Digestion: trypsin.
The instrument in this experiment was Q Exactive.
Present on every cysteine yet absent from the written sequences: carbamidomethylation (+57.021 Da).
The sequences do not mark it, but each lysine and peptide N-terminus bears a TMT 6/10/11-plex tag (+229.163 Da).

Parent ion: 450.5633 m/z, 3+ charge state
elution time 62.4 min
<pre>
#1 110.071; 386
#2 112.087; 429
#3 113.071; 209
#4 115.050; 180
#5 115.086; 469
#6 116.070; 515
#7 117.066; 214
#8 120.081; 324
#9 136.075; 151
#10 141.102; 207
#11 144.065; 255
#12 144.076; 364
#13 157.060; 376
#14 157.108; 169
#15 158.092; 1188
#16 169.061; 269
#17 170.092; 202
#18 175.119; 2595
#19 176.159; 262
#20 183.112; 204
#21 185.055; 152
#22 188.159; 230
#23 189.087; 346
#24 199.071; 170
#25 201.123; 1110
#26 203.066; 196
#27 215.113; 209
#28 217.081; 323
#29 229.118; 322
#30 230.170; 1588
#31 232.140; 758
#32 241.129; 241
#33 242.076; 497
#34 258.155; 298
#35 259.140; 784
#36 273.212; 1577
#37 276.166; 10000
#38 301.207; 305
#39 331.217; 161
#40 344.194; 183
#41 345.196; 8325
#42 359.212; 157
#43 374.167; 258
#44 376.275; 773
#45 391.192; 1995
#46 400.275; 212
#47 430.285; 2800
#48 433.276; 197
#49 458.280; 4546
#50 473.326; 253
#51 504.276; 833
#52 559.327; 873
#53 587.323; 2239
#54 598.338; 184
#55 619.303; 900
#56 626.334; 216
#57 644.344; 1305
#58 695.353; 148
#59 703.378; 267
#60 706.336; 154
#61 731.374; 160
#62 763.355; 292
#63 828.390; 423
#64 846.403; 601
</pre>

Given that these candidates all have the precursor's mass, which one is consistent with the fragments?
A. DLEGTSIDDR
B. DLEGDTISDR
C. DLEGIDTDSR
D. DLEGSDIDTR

D: DLEGSDIDTR. b and y ions matched: 7 for A, 7 for B, 7 for C and 13 for D.

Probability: 0.99
Fragment annotation:
112.087,Imm-R-NH3
157.108,y1-H2O+
158.092,y1-NH3+
175.119,y1+
185.055,int(SD-H2O)
189.087,int(DT-CO)
199.071,int(DT-H2O)
201.123,int(DI-CO)
203.066,int(SD)
217.081,int(DT)
229.118,int(DI)
230.170,whole tag
258.155,y2-H2O+
259.140,y2-NH3+
276.166,y2+
345.196,b1+
374.167,y3-NH3+
391.192,y3+
430.285,a2+
458.280,b2+
504.276,y4+
559.327,a3+
587.323,b3+
619.303,y5+
626.334,b4-H2O+
644.344,b4+
703.378,a5+
706.336,y6+
731.374,b5+
763.355,y7+
828.390,b6-H2O+
846.403,b6+